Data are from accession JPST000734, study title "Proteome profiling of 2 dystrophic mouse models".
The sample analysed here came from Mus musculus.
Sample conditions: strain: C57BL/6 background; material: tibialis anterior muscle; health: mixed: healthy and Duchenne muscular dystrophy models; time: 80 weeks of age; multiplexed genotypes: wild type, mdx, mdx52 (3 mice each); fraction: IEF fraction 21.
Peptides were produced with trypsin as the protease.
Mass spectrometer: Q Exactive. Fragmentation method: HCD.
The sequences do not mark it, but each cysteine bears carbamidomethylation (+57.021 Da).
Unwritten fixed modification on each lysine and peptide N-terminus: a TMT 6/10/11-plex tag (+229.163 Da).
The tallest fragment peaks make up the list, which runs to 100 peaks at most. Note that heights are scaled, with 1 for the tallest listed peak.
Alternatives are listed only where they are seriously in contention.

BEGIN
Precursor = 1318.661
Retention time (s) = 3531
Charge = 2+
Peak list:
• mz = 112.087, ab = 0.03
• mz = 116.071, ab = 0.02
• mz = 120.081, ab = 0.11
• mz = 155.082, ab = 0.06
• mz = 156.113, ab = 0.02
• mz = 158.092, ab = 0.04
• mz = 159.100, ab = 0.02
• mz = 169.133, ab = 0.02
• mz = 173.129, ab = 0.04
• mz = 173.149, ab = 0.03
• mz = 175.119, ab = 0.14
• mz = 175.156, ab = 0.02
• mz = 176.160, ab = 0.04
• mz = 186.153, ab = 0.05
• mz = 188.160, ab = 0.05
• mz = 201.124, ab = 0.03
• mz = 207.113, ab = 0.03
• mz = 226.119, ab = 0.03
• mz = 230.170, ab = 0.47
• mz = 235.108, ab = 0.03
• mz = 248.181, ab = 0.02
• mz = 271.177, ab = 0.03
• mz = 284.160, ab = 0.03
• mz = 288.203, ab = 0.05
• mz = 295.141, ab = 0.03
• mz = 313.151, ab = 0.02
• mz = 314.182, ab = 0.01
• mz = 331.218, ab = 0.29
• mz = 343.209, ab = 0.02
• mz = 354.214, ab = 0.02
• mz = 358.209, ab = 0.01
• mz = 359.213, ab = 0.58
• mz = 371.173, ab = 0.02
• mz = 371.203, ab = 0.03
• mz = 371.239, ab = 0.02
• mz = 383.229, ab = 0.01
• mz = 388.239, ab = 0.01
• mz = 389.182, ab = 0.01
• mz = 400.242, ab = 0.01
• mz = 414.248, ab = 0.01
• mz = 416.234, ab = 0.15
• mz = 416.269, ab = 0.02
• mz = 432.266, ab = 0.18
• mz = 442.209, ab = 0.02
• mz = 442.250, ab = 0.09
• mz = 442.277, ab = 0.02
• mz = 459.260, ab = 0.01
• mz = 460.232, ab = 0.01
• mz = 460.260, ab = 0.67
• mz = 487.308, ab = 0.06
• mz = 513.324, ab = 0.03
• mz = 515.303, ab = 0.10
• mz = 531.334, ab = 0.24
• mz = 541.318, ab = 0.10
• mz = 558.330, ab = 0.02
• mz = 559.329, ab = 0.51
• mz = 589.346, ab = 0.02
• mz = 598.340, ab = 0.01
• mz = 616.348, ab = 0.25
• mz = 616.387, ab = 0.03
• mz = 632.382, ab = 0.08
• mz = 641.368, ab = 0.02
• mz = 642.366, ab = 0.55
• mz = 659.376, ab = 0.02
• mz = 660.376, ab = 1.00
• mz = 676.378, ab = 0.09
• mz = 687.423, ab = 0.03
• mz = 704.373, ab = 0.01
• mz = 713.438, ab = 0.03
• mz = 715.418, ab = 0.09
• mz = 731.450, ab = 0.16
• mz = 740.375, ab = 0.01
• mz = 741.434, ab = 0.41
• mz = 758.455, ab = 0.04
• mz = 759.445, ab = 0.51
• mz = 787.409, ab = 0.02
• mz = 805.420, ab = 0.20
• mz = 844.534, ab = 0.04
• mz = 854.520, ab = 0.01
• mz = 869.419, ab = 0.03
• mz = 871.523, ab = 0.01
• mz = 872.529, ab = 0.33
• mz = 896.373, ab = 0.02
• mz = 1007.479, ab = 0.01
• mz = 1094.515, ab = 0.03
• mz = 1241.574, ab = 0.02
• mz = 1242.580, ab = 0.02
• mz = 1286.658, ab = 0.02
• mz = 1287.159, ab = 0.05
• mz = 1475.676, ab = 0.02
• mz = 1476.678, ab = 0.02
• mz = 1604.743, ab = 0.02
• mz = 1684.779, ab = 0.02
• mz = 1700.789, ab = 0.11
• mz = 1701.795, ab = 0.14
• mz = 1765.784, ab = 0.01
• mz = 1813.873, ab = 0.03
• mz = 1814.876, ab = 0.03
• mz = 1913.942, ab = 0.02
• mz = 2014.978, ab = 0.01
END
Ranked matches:
#1 ETVTVLPGASFFSSDESFAM(+15.99)IR, fairly high, 90%
PTMs: oxidation on M20
Calculated mass: 2635.3043 Da
Explained intensity: 83%
Cleavages seen: 10 of 21
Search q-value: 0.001
From protein: Succinyl-CoA:3-ketoacid coenzyme A transferase 1, mitochondrial (Oxct1, Q9D0K2)
Location: 369-390
Species: Mus musculus
Observed mass: 2635.307 Da
Stretches of unproven order: P7-D15, S17-M20
Annotated peaks: imm(R-NH3) (112.087); imm(F) (120.081); internal-PG (155.082); y1-NH3 (158.092); internal-TV-CO (173.129); y1 (175.119); internal-TV (201.124); internal-SF-CO (207.113); internal-PGA (226.119); whole tag (230.170); internal-SF (235.108); y2-NH3 (271.177); y2 (288.203); internal-PGAS (313.151); a1 (331.218); b1 (359.213); y3-CH4SO (371.239); a2 (432.266); b2-H2O (442.250); y4-CH4SO (442.277); b2 (460.260); a3 (531.334); b3-H2O (541.318); b3 (559.329); y5-CH4SO (589.346); a4 (632.382); b4-H2O (642.366); b4 (660.376); y6-CH4SO (676.378); a5 (731.450); y6 (740.375); b5-H2O (741.434); b5 (759.445); y7-CH4SO (805.420); a6 (844.534); b6-H2O (854.520); y7 (869.419); b6 (872.529); y9-CH4SO (1007.479); y10-CH4SO (1094.515); y11-CH4SO (1241.574); y11-CH4SO M+1 (1242.580); p-CH4SO^2 (1286.658); p-CH4SO^2 M+1 (1287.159); y13-CH4SO (1475.676); y13-CH4SO M+1 (1476.678); y16-CH4SO (1700.789); y16-CH4SO M+1 (1701.795); y17-CH4SO (1813.873); y17-CH4SO M+1 (1814.876)